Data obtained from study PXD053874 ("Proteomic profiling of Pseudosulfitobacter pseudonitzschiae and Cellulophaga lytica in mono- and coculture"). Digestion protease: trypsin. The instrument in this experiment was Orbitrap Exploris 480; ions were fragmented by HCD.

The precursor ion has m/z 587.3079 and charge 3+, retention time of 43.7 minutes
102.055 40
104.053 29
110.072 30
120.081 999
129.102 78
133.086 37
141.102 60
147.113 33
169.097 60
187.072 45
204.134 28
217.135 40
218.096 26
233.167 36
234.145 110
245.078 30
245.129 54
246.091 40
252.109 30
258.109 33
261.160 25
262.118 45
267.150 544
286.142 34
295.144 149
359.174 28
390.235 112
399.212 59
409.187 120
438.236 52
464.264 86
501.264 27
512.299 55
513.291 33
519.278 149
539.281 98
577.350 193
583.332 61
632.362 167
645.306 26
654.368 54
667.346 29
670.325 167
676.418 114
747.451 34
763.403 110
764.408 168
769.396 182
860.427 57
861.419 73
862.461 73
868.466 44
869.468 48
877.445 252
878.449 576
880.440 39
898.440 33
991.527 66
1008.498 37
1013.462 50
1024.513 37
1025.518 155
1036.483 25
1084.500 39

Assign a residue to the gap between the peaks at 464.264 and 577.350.
The gap equals 113.086 and corresponds to leucine or isoleucine (L/I), which has a residue mass of 113.084.

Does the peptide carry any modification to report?
None.

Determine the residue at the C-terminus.
Lysine (K)

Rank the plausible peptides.
HNVLLVADEVMTSFGK (99%)

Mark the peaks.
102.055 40 imm E
104.053 29 imm M
110.072 30 imm H
120.081 999 imm F
129.102 78 y1-H2O
133.086 37 ?
141.102 60 ?
147.113 33 y1
169.097 60 ?
187.072 45 ?
204.134 28 y2
217.135 40 ?
218.096 26 ?
233.167 36 ?
234.145 110 ?
245.078 30 ?
245.129 54 ?
246.091 40 ?
252.109 30 b2
258.109 33 ?
261.160 25 ?
262.118 45 ?
267.150 544 ?
286.142 34 internal-VAD
295.144 149 ?
359.174 28 ?
390.235 112 ?
399.212 59 ?
409.187 120 ?
438.236 52 y4
464.264 86 b4
501.264 27 ?
512.299 55 ?
513.291 33 ?
519.278 149 ?
539.281 98 y5
577.350 193 b5
583.332 61 ?
632.362 167 ?
645.306 26 ?
654.368 54 ?
667.346 29 ?
670.325 167 y6
676.418 114 b6
747.451 34 b7
763.403 110 ?
764.408 168 ?
769.396 182 y7
860.427 57 ?
861.419 73 ?
862.461 73 ?
868.466 44 ?
869.468 48 ?
877.445 252 ?
878.449 576 ?
880.440 39 y8-H2O
898.440 33 y8
991.527 66 b9
1008.498 37 ?
1013.462 50 y9
1024.513 37 ?
1025.518 155 ?
1036.483 25 ?
1084.500 39 y10
Probably co-isolated: APFIVFKDADIDAAVDAALHSR, charge 4, m/z 586.31; its peaks: 169.10 -> b2; 399.21 -> y3; 512.30 -> y4; 583.33 -> y5; 654.37 -> y6; 868.47 -> y8